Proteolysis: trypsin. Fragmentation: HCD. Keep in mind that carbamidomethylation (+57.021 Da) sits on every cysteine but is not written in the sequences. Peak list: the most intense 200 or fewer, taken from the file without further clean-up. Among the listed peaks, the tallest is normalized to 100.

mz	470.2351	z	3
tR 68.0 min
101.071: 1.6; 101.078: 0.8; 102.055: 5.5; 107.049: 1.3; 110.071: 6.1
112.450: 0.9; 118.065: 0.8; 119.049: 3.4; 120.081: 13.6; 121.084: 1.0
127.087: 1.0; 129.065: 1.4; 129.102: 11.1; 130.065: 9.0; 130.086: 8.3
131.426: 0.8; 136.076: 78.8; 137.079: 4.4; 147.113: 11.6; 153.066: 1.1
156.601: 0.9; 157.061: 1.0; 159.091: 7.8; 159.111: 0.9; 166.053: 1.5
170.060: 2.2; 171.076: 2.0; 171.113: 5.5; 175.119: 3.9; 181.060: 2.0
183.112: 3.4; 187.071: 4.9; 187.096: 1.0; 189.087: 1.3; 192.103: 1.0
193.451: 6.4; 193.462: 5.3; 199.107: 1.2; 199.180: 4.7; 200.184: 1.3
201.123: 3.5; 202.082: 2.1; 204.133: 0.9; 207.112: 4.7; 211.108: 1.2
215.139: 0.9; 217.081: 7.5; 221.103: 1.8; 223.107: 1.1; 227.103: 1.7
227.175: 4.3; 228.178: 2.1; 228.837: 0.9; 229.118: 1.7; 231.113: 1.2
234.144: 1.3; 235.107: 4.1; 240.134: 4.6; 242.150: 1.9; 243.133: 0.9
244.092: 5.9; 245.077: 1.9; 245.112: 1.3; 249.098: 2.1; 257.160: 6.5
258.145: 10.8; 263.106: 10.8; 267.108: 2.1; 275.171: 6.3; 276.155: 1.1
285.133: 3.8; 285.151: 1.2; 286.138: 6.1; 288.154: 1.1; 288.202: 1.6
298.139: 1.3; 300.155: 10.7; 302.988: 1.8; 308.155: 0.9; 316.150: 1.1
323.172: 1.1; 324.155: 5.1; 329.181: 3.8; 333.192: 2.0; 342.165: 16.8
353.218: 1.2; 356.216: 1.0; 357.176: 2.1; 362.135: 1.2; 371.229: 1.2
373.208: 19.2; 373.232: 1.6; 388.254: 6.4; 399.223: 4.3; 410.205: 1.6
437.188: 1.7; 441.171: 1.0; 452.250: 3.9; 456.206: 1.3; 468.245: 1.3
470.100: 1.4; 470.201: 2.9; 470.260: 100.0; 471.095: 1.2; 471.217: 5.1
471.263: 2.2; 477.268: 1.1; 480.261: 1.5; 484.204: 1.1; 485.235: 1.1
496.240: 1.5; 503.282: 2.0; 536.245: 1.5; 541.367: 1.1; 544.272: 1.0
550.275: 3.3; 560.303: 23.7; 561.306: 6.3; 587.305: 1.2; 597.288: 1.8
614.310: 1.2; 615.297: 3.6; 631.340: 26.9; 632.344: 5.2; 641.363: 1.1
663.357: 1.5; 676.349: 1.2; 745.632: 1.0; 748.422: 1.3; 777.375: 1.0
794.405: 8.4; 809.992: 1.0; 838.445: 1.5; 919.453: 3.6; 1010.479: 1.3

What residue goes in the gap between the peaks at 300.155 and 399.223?
Gap of 99.068 observed, consistent with residue mass 99.068 for valine (V).

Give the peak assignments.
101.071 -> Imm-Q, 102.055 -> Imm-E, 129.065 -> internal-AG, 129.102 -> y1-H2O+, 130.086 -> y1-NH3+, 136.076 -> Imm-Y, 137.079 -> Imm-Y iso1, 147.113 -> y1+, 171.113 -> b2+, 187.071 -> internal-GE, 189.087 -> internal-N[Deamidated]T-CO, 201.123 -> internal-EV-CO, 207.112 -> internal-YA-CO, 211.108 -> internal-EV-H2O, 217.081 -> internal-N[Deamidated]T, 229.118 -> internal-EV, 235.107 -> internal-YA, 242.150 -> internal-LQ, 244.092 -> internal-AGD, 257.160 -> y2-H2O+, 258.145 -> y2-NH3+, 275.171 -> y2+, 286.138 -> internal-GEV, 298.139 -> internal-VN[Deamidated]T-H2O, 300.155 -> b3+, 316.150 -> internal-VN[Deamidated]T, 357.176 -> internal-DLQ, 371.229 -> y3-NH3+, 388.254 -> y3+, 399.223 -> b4+, 496.240 -> b5-H2O+, 503.282 -> y4+, 560.303 -> y5+, 561.306 -> y5+ iso1, 587.305 -> a6+, 597.288 -> b6-H2O+, 614.310 -> y6-NH3+, 615.297 -> b6+, 631.340 -> y6+, 632.344 -> y6+ iso1, 777.375 -> y7-NH3+, 794.405 -> y7+, 1010.479 -> y9+

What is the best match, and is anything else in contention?
- LGEVN[Deamidated]TYAGDLQK, 99%

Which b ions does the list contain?
b2, b3, b4 and b6.

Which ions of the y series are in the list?
y1, y2, y3, y4, y5, y6, y7 and y9.

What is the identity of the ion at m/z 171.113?
The m/z 171.113 peak is b2+, meaning the first 2 residues (LG), charge 1+.

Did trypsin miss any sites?
Missed cleavages: none.